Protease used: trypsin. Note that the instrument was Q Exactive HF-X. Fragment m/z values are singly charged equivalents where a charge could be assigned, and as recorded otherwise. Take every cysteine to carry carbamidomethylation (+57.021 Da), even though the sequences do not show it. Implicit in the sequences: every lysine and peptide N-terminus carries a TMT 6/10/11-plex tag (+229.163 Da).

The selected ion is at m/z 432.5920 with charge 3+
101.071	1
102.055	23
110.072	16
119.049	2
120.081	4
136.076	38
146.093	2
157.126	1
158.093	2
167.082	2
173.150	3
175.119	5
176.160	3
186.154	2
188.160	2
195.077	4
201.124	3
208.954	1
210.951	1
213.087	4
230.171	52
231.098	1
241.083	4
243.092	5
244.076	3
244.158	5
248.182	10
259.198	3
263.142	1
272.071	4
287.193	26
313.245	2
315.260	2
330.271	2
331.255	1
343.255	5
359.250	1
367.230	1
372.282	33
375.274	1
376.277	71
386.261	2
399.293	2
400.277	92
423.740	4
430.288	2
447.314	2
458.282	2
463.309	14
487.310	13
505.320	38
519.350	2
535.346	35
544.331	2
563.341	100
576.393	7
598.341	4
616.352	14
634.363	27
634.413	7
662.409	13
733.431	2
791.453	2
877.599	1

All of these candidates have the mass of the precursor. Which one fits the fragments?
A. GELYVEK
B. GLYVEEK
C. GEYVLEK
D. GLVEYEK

B, which is GLYVEEK. How many b and y ions does each candidate match? 4 for A, 9 for B, 4 for C and 5 for D.

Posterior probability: 0.99
Ions assigned: 376.277 is y1, 505.320 is y2, 634.363 is y3, 733.431 is y4, 287.193 is b1, 400.277 is b2, 563.341 is b3, 662.409 is b4, 791.453 is b5, 359.250 is y1-NH3, 487.310 is y2-H2O, 244.158 is y2-H2O^2, 616.352 is y3-H2O, 259.198 is a1, 372.282 is a2, 535.346 is a3, 634.413 is a4, 102.055 is imm E, 136.076 is imm Y, 230.171 is intact tag